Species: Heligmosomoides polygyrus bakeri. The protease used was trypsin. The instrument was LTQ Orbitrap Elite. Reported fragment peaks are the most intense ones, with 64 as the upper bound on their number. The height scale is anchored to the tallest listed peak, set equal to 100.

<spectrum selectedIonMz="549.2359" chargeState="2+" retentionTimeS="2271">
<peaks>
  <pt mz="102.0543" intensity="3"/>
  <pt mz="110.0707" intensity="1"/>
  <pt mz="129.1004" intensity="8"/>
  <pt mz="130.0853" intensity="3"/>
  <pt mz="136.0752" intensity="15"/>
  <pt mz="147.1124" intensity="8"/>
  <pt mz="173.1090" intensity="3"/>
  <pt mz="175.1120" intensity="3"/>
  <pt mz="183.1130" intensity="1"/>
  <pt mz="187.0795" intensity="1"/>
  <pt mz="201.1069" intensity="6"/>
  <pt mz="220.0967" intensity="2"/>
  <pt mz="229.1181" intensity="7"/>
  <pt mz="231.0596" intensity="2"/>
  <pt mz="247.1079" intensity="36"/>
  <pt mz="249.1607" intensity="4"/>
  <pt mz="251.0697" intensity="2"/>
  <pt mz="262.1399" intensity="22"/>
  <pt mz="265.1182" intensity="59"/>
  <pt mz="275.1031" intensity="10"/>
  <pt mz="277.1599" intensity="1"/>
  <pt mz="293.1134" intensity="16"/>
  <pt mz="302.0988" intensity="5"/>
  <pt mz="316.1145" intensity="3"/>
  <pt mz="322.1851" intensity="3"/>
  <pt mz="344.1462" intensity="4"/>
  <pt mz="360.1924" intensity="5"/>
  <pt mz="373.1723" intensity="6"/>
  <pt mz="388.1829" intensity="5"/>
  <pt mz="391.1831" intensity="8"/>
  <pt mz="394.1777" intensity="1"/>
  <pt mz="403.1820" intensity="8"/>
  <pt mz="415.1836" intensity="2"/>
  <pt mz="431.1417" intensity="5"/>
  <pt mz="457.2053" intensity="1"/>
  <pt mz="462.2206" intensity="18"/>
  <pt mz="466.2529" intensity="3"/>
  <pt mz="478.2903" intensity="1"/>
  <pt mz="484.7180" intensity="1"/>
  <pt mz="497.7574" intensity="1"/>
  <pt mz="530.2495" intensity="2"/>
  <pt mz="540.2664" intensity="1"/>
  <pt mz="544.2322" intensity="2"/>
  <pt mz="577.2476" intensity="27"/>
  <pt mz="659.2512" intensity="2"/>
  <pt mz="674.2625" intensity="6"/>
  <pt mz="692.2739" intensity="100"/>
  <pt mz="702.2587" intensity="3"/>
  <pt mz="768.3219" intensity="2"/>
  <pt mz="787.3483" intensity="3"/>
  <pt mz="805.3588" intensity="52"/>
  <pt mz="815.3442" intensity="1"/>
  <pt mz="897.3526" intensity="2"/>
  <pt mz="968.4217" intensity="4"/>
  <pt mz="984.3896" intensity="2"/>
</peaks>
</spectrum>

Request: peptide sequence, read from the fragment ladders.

The precursor is at m/z 549.2359, its charge is 2+, and its neutral mass is 1096.457 Da.

y series, C-terminal end first, starting from the mass of water plus a proton (19.018):
y1 147.1124: +128.0946 = K
y2 262.1399: +115.0275 = D
y3 391.1831: +129.0432 = E
y4 462.2206: +71.0375 = A
y5 577.2476: +115.0270 = D
y6 692.2739: +115.0263 = D
y7 805.3588: +113.0849 = L/I
y8 968.4217: +163.0629 = Y
What remains between the final y ion and the whole peptide (MH+)? 129.04 = E

Sequence matched: EYIDDAEDK (theoretical mass 1096.456 Da). Caveat: nothing in these steps tells L from I.

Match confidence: 99%
Interpreted peaks:
| m/z | ion |
|---|---|
| 147.1124 | y1 +K |
| 262.1399 | y2 +D |
| 391.1831 | y3 +E |
| 462.2206 | y4 +A |
| 577.2476 | y5 +D |
| 692.2739 | y6 +D |
| 805.3588 | y7 +I |
| 403.1820 | y7^2 |
| 968.4217 | y8 +Y |
| 484.7180 | y8^2 |
| 293.1134 | b2 +EY |
| 130.0853 | y1-17 |
| 373.1723 | y3-18 |
| 674.2625 | y6-18 |
| 787.3483 | y7-18 |
| 394.1777 | y7-18^2 |
| 275.1031 | b2-18 |
| 388.1829 | b3-18 |
| 102.0543 | a1 |
| 265.1182 | a2 |
| 229.1181 | int ID |
| 231.0596 | int DD |
| 302.0988 | int DDA |
| 316.1145 | int DAE |
| 344.1462 | int IDD |
| 415.1836 | int IDDA |
| 431.1417 | int DDAE |
| 136.0752 | Y immonium |